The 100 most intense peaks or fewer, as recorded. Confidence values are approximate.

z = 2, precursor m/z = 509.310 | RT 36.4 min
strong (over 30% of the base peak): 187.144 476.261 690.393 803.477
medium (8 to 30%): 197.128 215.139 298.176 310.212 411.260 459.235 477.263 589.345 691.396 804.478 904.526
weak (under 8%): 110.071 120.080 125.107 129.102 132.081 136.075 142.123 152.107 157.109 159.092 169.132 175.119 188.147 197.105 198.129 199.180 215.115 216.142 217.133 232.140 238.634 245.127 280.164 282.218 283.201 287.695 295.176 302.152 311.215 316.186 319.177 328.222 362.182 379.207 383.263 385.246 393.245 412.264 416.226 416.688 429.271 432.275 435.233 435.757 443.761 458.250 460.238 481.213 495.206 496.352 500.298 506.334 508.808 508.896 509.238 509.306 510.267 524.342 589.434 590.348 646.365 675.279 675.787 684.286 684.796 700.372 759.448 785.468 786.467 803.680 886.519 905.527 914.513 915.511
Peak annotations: y1 +R = 175.119, y2 +G = 232.140, y3 +F = 379.207, y4 +P = 476.261, y4++ = 238.634, y5 +I = 589.345, y5++ = 295.176, y6 +T = 690.393, y7 +L = 803.477, y8 +T = 904.526, b2 +LT = 215.139, b3 +L = 328.222, b4 +T = 429.271, y1-H2O = 157.109, y2-NH3 = 215.115, y3-NH3 = 362.182, y4-H2O = 458.250, y4-NH3 = 459.235, y7-H2O = 785.468, y8-H2O = 886.519, y8-H2O++ = 443.761, b2-H2O = 197.128, b3-H2O = 310.212, b4-H2O = 411.260, b5-H2O = 524.342, a2 = 187.144, p-H2O++ = 500.298, p++ = 509.306, int PF-CO = 217.133, int PF = 245.127, int TLT-H2O = 298.176, int PFG = 302.152, int TLT = 316.186, imm(F) = 120.080, a2 isotope = 188.147, b2 isotope = 216.142, b3-H2O isotope = 311.215, b4-H2O isotope = 412.264, y4-NH3 isotope = 460.238, y4 isotope = 477.263, y5 isotope = 590.348, y6 isotope = 691.396, y7-H2O isotope = 786.467, y7 isotope = 804.478, y8 isotope = 905.527
Best hit: LTLTIPFGR
Confidence: very strong, 99%
Elemental formula: C48H80N12O12
Calculated monoisotopic mass: 1016.6019 Da
Explained intensity: 87%
Backbone bonds with an ion: 8 of 8
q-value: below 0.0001
Protein match: Riboflavin synthase (Amuc_1618, B2ULZ4)
Residues: 24-32
Protein's organism: Akkermansia muciniphila
Order not fixed by the main ion series: none

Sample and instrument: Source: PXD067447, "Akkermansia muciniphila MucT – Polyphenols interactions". The sample analysed here came from Akkermansia muciniphila ATCC BAA-835. Recorded for this sample: strain: MucT (ATCC BAA-835); material: cells; medium: basal medium; treatment: vehicle control; time: 12 h. Cleavage enzyme: trypsin. Instrument: Orbitrap Exploris 480; fragmentation: HCD.